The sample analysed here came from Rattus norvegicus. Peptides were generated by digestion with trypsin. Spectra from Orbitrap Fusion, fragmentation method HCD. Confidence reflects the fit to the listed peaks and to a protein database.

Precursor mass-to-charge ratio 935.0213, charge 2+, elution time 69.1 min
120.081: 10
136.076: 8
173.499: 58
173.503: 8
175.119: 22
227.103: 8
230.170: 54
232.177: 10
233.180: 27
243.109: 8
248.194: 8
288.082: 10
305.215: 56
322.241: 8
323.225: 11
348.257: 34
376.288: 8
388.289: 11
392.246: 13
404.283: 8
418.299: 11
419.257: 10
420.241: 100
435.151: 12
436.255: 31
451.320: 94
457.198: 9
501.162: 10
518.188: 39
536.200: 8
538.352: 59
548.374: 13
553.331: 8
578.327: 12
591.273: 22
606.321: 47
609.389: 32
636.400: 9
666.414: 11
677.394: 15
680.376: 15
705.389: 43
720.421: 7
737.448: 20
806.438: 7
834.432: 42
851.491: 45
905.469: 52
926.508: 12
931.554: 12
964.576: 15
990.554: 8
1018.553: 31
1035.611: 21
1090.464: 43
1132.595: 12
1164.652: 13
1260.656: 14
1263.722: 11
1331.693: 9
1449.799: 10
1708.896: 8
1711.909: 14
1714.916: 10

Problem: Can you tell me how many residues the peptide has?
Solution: It has 11 residues.

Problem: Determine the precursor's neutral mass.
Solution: 1868.028 Da, from (m/z − 1.00728) × 2.

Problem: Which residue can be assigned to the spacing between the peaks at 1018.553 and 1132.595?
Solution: The match is asparagine (N): gap 114.042, residue mass 114.043.

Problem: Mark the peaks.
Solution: 420.241 (b1), 451.320 (y1), 538.352 (y2), 305.215 (cleaved tag), 905.469 (b5), 606.321 (b2), 851.491 (y5), 705.389 (b3), 834.432 (b4), 609.389 (y3), 1018.553 (b6), 1035.611 (y7), 737.448 (y4), 677.394 (a3), 964.576 (y6), 1260.656 (b8), 1164.652 (y8), 392.246 (a1), 926.508 (p-NH3^2), 1132.595 (b7), 578.327 (a2), 1263.722 (y9), 1449.799 (y10), 1331.693 (b9), 990.554 (a6), 243.109 (int(NQ)), 720.421 (y4-NH3), 806.438 (a4)

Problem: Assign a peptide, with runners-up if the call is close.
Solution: [+304.2071]-DWVEALNQASK[+304.2071]
Assignment confidence: 99%

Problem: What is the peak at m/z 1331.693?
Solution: Ion b9 is the peak at m/z 1331.693: the first 9 residues (DWVEALNQA), charge 1+.

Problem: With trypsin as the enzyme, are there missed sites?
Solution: The peptide contains none.

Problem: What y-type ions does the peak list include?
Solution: y1, y2, y3, y4, y5, y6, y7, y8, y9 and y10.